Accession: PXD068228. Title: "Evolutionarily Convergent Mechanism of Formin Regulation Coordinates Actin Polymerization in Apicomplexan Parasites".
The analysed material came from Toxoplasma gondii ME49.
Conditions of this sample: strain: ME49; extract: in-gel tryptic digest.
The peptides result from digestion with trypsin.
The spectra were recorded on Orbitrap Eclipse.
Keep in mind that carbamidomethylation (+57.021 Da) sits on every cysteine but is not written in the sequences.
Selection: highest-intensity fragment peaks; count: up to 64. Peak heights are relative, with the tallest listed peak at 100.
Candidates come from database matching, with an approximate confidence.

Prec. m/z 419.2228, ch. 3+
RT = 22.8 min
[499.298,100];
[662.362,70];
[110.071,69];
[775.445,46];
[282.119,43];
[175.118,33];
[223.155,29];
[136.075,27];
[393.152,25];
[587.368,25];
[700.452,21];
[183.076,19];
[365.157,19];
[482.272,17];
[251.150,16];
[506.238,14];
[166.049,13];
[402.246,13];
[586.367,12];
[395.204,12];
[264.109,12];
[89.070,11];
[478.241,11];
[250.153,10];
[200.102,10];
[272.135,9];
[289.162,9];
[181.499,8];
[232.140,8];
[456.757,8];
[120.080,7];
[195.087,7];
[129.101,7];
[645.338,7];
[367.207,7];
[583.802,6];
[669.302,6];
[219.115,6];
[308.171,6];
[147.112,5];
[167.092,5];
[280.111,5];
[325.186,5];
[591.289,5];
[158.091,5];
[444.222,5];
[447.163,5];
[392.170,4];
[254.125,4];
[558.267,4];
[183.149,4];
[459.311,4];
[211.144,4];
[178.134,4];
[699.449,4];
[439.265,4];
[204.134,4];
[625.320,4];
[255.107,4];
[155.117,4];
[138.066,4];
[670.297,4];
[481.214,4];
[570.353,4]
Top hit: AQSGHLYPLNR, 99%
Modified residues: none | Elemental formula: C55H86N18O16 | Precursor error: -0.3 ppm | Share of listed intensity explained: 68% | Protein match: FACT complex subunit SSRP1 (SSRP1, A0A125YVQ6) | Observed mass: 1254.647 Da
Annotated peaks:
110.071 immonium H
136.075 immonium Y
158.091 y1-NH3
167.092 int GH-CO
175.118 y1
183.076 b2-NH3
183.149 int PL-CO
195.087 int GH
200.102 b2
211.144 int PL
223.155 int HL-CO
250.153 y4^2
251.150 int HL
264.109 int SGH-H2O
272.135 y2-NH3
282.119 int SGH
289.162 y2
308.171 int GHL
325.186 int PLN
395.204 int SGHL
402.246 y3
456.757 y7^2
481.214 b5
482.272 y4-NH3
499.298 y4
583.802 y10-H2O^2
645.338 y5-NH3
662.362 y5
775.445 y6